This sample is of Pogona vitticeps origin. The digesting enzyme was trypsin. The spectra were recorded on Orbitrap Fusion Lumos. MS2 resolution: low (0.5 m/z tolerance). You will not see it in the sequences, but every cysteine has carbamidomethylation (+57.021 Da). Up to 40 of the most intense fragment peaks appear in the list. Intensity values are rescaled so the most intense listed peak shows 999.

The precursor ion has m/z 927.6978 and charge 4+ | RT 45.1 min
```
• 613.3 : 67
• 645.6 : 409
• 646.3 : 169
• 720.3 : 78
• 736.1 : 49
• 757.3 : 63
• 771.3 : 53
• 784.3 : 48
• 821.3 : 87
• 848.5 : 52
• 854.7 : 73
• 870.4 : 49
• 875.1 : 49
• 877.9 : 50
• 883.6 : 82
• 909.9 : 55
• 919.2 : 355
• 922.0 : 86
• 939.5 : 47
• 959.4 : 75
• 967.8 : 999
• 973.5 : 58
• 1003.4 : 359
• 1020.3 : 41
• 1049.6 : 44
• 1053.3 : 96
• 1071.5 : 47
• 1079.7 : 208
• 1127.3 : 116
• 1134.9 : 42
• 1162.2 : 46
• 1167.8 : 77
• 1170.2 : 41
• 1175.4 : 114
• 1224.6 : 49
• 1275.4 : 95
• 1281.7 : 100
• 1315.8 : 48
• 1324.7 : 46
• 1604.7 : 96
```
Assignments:
967.8,y17(2+)
645.6,y17(3+)
1003.4,y18(2+)
919.2,y16(2+)
1127.3,y31(3+) or b11-NH3
1604.7,b15
821.3,y14(2+)
757.3,b8
771.3,y13(2+)
736.1,y12(2+)
1170.2,y32(3+)
Proposed peptide: VTEPSATAEEEDDDDVAPPVVAPRPDHTKSIYTR, 90%
Mods: none | Formula: C158H247N43O60 | Organism: Pogona vitticeps